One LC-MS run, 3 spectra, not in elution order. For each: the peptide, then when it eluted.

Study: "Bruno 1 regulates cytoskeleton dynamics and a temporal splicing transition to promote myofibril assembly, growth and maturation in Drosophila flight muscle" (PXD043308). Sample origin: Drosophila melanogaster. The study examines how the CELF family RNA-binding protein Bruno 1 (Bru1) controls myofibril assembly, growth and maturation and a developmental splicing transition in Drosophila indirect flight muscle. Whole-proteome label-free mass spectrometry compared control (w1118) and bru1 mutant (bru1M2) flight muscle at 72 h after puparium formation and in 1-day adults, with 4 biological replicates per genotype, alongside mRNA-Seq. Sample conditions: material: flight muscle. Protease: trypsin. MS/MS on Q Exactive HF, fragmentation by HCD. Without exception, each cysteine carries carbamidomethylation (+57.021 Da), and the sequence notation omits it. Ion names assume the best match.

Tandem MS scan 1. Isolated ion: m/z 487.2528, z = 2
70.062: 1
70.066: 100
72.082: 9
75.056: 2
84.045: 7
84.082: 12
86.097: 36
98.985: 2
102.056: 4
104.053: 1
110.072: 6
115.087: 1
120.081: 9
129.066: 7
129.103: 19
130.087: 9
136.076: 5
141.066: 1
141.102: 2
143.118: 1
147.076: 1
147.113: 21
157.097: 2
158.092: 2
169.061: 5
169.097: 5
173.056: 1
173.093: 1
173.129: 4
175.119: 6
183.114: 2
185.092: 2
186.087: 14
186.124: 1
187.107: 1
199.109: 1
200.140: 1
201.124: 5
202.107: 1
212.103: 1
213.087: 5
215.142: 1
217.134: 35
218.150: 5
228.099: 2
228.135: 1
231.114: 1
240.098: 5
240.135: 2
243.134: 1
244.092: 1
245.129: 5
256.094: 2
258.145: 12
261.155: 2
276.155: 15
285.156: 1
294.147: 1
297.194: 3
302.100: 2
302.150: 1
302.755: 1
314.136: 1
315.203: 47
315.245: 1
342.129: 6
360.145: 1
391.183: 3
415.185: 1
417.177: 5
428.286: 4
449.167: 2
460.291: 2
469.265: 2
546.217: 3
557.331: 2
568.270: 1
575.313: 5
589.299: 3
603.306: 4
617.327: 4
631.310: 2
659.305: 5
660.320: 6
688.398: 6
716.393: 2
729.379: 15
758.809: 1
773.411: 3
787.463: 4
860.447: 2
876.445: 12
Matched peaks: y1 (147.11) | y2 (218.15) | y3 (315.20) | y4 (428.29) | y5 (557.33) | y7 (729.38) | y8 (876.45) | b2 (245.13) | b3 (302.15) | b4 (417.18) | b5 (546.22) | b6 (659.31) | y1-H2O (129.10) | y1-NH3 (130.09) | y2-H2O (200.14) | y2-NH3 (201.12) | y3-H2O (297.19) | a2 (217.13) | a6 (631.31) | int. PA-CO (141.10) | int. PA (169.10) | int. GD (173.06) | int. EL-CO (215.14) | int. EL (243.13) | int. GDE (302.10) | int. GDEL (415.19) | int. FGDE (449.17) | imm. P (70.07) | imm. E-H2O (84.05) | imm. K-NH3 (84.08) | imm. L/I (86.10) | imm. E (102.06) | imm. F (120.08)
Suggested sequence: PFGDELPAK [99%]
RT (min): 42.3

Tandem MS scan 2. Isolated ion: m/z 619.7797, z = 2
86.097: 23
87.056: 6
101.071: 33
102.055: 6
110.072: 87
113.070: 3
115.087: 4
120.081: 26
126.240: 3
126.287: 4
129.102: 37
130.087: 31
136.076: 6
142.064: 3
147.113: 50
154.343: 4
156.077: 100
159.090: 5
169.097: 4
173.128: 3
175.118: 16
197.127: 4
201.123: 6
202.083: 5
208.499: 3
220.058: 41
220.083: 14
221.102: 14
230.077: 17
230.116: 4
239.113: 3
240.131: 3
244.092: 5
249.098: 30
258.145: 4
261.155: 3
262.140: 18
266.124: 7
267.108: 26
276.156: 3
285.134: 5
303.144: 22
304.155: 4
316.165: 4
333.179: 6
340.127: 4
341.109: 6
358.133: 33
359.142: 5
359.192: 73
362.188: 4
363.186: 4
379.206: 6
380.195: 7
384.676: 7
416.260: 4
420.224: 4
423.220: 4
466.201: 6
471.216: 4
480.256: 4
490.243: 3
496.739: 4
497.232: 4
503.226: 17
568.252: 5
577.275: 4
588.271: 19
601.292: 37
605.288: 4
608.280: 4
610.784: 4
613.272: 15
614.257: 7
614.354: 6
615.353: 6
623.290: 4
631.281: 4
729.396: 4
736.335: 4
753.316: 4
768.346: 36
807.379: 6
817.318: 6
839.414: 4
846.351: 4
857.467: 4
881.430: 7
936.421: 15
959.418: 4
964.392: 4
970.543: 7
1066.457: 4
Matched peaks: y1 (156.08) | y2 (303.14) | y4 (503.23) | y5 (631.28) | y6 (768.35) | y6^2 (384.68) | y7 (881.43) | b2 (230.08) | b3 (358.13) | b4 (471.22) | b5 (608.28) | b6 (736.34) | b7 (807.38) | b8 (936.42) | y2-H2O (285.13) | y5-H2O (613.27) | y5-NH3 (614.26) | y8-NH3^2 (496.74) | b3-H2O (340.13) | b3-NH3 (341.11) | b9-NH3 (1066.46) | a1 (87.06) | a2 (202.08) | parent-H2O^2 (610.78) | int. DQ (244.09) | int. HQ (266.12) | int. HQAE (466.20) | imm. L/I (86.10) | imm. Q (101.07) | imm. E (102.06) | imm. H (110.07) | imm. F (120.08)
Suggested sequence: NDQIHQAEFH [99%]
RT (min): 31.5

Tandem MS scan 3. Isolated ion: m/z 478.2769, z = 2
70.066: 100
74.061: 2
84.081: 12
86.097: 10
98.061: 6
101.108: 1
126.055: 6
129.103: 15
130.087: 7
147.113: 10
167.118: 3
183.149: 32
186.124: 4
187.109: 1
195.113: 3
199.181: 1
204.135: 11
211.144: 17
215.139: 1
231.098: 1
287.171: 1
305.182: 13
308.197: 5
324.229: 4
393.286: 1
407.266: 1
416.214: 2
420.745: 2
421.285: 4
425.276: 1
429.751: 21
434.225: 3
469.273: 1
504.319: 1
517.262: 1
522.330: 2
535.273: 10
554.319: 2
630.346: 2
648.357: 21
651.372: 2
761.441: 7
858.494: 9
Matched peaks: y1 (147.11) | y2 (204.14) | y3 (305.18) | y4 (434.23) | y5 (535.27) | y6 (648.36) | y7 (761.44) | y8 (858.49) | y8^2 (429.75) | b2 (195.11) | b3 (308.20) | b4 (421.29) | b5 (522.33) | b6 (651.37) | y1-H2O (129.10) | y1-NH3 (130.09) | y2-H2O (186.12) | y2-NH3 (187.11) | y3-H2O (287.17) | y4-H2O (416.21) | y5-H2O (517.26) | y6-H2O (630.35) | y8-H2O^2 (420.75) | b5-H2O (504.32) | a2 (167.12) | a4 (393.29) | parent-H2O^2 (469.27) | int. PI-CO (183.15) | int. PI (211.14) | int. LT (215.14) | int. TE (231.10) | int. PIL (324.23) | int. PILT (425.28) | int. PILTE (554.32) | imm. P (70.07) | imm. T (74.06) | imm. K-NH3 (84.08) | imm. L/I (86.10) | imm. K (101.11)
Suggested sequence: PPILTETGK [99%]
RT (min): 48.4